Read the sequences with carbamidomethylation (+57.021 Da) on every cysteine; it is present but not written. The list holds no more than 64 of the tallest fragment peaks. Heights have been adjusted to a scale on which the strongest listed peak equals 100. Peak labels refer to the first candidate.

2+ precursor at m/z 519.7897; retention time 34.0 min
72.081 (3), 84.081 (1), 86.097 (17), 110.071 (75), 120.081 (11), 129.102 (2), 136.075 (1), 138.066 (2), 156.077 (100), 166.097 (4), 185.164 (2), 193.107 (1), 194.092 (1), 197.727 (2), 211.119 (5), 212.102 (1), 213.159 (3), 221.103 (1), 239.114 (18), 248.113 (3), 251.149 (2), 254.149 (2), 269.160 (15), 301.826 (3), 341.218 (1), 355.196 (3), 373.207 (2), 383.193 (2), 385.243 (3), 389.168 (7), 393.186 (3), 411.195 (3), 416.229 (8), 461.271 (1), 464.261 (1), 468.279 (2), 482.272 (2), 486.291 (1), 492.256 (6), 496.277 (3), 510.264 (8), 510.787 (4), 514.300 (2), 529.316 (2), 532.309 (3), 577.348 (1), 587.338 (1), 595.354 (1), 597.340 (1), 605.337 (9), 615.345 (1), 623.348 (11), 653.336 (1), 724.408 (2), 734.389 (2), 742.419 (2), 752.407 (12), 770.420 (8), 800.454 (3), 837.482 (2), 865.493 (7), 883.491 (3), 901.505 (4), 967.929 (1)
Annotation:
72.081 imm. V
86.097 imm. L/I
110.071 imm. H
120.081 imm. F
138.066 y1-H2O
156.077 y1
185.164 int. VI-CO
211.119 a2
213.159 int. VI
221.103 b2-H2O
239.114 b2
251.149 y2-H2O
269.160 y2
373.207 int. TATV
385.243 int. ATVI
393.186 b4-H2O
411.195 b4
416.229 y3
461.271 int. TVIF
482.272 a5
492.256 b5-H2O
510.264 b5
510.787 p-H2O++
529.316 y4
595.354 a6
605.337 b6-H2O
623.348 b6
742.419 a7
752.407 b7-H2O
770.420 b7
800.454 y7
865.493 b8-H2O
883.491 b8
901.505 y8
Peptide call: HTATVIFIH
Chance of being right: 0.99
Modified residues: none
Monoisotopic mass: 1037.5658 Da
Precursor mass error: -0.9 ppm
Share of listed intensity explained: 86%
Cleavages seen: 7 of 8
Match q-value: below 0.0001
Protein's organism: Sordaria macrospora
Neutral mass: 1037.565 Da
Cleavage: one end was not made by the enzyme

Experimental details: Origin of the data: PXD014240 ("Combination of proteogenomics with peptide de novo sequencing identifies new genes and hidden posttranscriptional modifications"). Source organism: Sordaria macrospora. The proteins had been digested by trypsin.